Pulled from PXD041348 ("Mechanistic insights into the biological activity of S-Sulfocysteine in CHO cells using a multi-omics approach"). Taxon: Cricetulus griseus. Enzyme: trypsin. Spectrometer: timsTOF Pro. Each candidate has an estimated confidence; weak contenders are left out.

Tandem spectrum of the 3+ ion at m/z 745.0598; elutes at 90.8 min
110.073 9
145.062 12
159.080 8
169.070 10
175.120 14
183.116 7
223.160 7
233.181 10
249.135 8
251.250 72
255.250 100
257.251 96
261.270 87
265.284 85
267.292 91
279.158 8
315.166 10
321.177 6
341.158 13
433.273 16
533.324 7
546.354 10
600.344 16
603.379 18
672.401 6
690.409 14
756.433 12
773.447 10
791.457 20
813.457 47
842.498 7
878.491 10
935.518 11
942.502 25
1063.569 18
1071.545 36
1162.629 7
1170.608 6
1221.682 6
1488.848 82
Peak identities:
| m/z | ion |
|---|---|
| 175.120 | y1 +R |
| 600.344 | y6 |
| 756.433 | y8 +GV |
| 813.457 | y9 +G |
| 942.502 | y10 +E |
| 1071.545 | y11 +E |
| 1170.608 | y12 +V |
| 433.273 | b1 +[TMTpro]-Q |
| 546.354 | b2 +L |
| 603.379 | b3 +G |
| 690.409 | b4 +S |
| 791.457 | b5 +T |
| 878.491 | b6 +S |
| 935.518 | b7 +G |
| 1063.569 | b8 +Q |
| 1162.629 | b9 +V |
| 672.401 | b4-H2O |
| 773.447 | b5-H2O |
| 315.166 | internal-GVSA |
Sequence: [TMTpro]-QLGSTSGQVEEGGVSAGLPR (0.99)
Elemental formula: C87[13C]7H158N26[15N]2O34
Theoretical neutral mass: 2232.1671 Da
Error: -4.3 ppm
Bonds covered: 14 of 19
Observed mass: 2232.158 Da